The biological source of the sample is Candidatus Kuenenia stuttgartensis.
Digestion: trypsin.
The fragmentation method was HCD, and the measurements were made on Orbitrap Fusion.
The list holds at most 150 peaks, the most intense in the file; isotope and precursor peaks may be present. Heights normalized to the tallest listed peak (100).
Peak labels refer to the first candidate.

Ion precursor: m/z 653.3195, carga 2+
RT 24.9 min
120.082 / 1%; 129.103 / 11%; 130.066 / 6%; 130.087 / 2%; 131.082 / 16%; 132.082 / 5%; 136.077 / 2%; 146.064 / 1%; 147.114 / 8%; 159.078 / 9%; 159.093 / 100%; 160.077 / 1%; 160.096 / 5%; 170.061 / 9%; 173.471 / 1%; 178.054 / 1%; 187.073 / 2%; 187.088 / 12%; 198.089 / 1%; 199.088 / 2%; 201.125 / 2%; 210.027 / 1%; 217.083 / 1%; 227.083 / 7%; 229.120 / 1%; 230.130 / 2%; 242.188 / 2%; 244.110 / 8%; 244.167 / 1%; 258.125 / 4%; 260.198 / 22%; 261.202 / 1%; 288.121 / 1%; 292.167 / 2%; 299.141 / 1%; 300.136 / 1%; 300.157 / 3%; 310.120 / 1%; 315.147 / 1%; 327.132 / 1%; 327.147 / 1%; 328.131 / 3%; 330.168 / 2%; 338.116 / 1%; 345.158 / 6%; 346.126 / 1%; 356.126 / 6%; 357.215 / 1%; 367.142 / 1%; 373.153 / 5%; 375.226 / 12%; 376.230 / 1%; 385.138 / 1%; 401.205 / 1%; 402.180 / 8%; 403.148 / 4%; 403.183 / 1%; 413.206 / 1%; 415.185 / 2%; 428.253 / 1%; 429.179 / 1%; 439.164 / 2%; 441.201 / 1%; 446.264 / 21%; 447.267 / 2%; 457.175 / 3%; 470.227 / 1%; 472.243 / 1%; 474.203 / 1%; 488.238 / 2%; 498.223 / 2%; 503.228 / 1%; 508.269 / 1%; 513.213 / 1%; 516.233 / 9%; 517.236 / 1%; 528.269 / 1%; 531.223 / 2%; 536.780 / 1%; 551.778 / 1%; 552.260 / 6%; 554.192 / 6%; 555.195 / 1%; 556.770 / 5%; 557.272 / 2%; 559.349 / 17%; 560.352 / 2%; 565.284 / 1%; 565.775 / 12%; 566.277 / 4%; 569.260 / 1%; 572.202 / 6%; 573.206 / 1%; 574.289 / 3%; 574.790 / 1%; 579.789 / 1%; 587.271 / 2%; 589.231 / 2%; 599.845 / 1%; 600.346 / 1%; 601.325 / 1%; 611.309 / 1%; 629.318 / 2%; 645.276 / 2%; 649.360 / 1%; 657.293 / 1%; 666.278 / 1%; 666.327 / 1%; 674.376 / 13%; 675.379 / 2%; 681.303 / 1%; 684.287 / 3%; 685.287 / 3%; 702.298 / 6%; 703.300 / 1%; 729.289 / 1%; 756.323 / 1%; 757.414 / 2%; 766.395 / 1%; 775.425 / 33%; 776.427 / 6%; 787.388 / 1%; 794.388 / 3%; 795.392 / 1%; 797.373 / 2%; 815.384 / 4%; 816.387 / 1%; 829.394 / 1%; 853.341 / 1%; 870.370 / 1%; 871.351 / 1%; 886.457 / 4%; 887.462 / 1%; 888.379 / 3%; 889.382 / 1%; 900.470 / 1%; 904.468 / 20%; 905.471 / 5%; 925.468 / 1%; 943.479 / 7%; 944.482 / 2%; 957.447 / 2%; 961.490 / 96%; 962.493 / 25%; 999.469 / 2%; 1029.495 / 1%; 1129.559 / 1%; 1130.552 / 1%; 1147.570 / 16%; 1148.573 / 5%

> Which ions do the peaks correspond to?
147.114 y1 +K, 260.198 y2 +L, 375.226 y3 +D, 446.264 y4 +A, 559.349 y5 +I, 674.376 y6 +D, 775.425 y7 +T, 904.468 y8 +E, 961.490 y9 +G, 1147.570 y10 +W, 574.289 y10++, 159.078 b2 +SA, 345.158 b3 +W, 402.180 b4 +G, 531.223 b5 +E, 129.103 y1-H2O, 130.087 y1-NH3, 242.188 y2-H2O, 357.215 y3-H2O, 428.253 y4-H2O, 757.414 y7-H2O, 886.457 y8-H2O, 943.479 y9-H2O, 472.243 y9-H2O++, 1129.559 y10-H2O, 565.284 y10-H2O++, 565.775 y10-NH3++, 327.147 b3-H2O, 513.213 b5-H2O, 729.289 b7-H2O, 131.082 a2, 503.228 a5, 187.073 int. GE, 201.125 int. DI-CO, 217.083 int. TD, 229.120 int. DI, 230.130 int. AW-CO, 244.110 int. WG, 258.125 int. AW, 288.121 int. GET, 300.157 int. DIA, 315.147 int. AWG, 330.168 int. TDI, 346.126 int. ETD, 373.153 int. WGE, 401.205 int. TDIA, 403.148 int. GETD, 415.185 int. DIAD, 474.203 int. WGET, 159.093 W immonium, 160.096 W immonium 13C, 261.202 y2 13C, 376.230 y3 13C, 403.183 b4 13C, 447.267 y4 13C, 560.352 y5 13C, 566.277 y10-NH3++ 13C, 574.790 y10++ 13C, 675.379 y6 13C, 776.427 y7 13C, 887.462 y8-H2O 13C, 905.471 y8 13C, 944.482 y9-H2O 13C, 962.493 y9 13C, 1130.552 y10-H2O 13C, 1148.573 y10 13C

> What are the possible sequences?
1. SAWGETDIADLK, secure